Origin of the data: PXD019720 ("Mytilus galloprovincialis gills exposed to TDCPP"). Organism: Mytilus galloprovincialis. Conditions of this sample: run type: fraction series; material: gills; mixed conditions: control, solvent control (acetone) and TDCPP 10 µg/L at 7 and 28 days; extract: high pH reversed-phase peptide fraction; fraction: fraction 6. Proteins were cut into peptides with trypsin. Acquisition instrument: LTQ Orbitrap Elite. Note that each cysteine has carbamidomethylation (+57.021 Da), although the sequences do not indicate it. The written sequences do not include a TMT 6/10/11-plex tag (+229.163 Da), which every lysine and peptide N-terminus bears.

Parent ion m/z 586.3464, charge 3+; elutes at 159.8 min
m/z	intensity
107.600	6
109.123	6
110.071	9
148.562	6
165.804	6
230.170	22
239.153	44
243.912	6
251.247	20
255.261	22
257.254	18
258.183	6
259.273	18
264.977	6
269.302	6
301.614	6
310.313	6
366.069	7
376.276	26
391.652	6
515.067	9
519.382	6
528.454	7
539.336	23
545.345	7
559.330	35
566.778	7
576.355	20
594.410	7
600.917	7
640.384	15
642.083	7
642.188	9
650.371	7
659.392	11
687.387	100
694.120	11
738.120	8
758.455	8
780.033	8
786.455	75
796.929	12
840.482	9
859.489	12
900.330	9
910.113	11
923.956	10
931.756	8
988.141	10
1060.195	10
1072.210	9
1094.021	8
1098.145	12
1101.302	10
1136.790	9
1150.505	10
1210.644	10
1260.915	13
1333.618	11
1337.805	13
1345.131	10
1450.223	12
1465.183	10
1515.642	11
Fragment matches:
y1 +K 376.276
y2 +Y 539.336
y3 +T 640.384
b3 +VTE 559.330
b4 +Q 687.387
b5 +V 786.455
y5-18 840.482
a4 659.392
a5 758.455
whole tag 230.170
Likeliest peptide: VTEQVLAFTYK - 99%
Mods: only the fixed ones; Elemental formula: C77[13C]8H135N15[15N]2O22; Precursor mass error: -0.2 ppm; Intensity explained: 37%; Residues whose order the peaks leave open: V1-E3, L6-F8